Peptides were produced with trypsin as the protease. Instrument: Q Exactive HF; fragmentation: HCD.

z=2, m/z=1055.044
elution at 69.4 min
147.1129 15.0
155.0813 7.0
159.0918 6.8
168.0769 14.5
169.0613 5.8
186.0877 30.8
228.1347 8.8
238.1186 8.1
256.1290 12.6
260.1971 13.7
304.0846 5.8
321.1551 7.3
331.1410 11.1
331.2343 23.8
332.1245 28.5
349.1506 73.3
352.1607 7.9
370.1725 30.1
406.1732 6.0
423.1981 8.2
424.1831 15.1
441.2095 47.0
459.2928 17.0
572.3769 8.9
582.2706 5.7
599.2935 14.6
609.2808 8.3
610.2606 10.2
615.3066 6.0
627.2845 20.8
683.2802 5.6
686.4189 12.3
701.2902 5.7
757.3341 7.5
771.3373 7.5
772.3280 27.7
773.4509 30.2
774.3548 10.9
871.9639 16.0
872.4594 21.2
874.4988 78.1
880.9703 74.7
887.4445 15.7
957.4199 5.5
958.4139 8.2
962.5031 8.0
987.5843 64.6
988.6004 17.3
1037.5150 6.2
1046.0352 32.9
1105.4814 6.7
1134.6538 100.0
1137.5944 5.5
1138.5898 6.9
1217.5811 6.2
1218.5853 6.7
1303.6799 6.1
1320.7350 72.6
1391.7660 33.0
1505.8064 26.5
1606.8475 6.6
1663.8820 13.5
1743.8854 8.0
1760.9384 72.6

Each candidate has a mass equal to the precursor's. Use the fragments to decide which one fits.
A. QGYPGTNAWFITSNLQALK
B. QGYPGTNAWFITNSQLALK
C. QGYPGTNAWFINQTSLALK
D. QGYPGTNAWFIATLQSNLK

QGYPGTNAWFITSNLQALK, choice A. Matching the b and y ions to the spectrum gives 20 for A, 18 for B, 16 for C and 15 for D.

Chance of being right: 99%
Fragment annotation: {"147.11": "y(1)", "155.08": "int. PG", "159.09": "W immonium", "168.08": "b(2)-H2O", "169.06": "b(2)-NH3", "186.09": "b(2)", "228.13": "int. NL", "238.12": "int. PGT-H2O", "256.13": "int. PGT", "260.20": "y(2)", "321.16": "a(3)", "331.14": "b(3)-H2O", "331.23": "y(3)", "332.12": "b(3)-NH3", "349.15": "b(3)", "370.17": "int. PGTN", "441.21": "int. PGTNA", "459.29": "y(4)", "572.38": "y(5)", "627.28": "int. PGTNAW", "686.42": "y(6)", "701.29": "b(7)-NH3", "771.34": "b(8)-H2O", "772.33": "b(8)-NH3", "773.45": "y(7)", "871.96": "y(16)-H2O^2", "872.46": "y(16)-NH3^2", "874.50": "y(8)", "880.97": "y(16)^2", "957.42": "b(9)-H2O", "958.41": "b(9)-NH3", "962.50": "y(17)^2", "987.58": "y(9)", "1046.04": "precursor-H2O^2", "1105.48": "b(10)-NH3", "1134.65": "y(10)", "1217.58": "b(11)-H2O", "1218.59": "b(11)-H2O 13C", "1320.74": "y(11)", "1391.77": "y(12)", "1505.81": "y(13)", "1606.85": "y(14)", "1663.88": "y(15)", "1760.94": "y(16)"}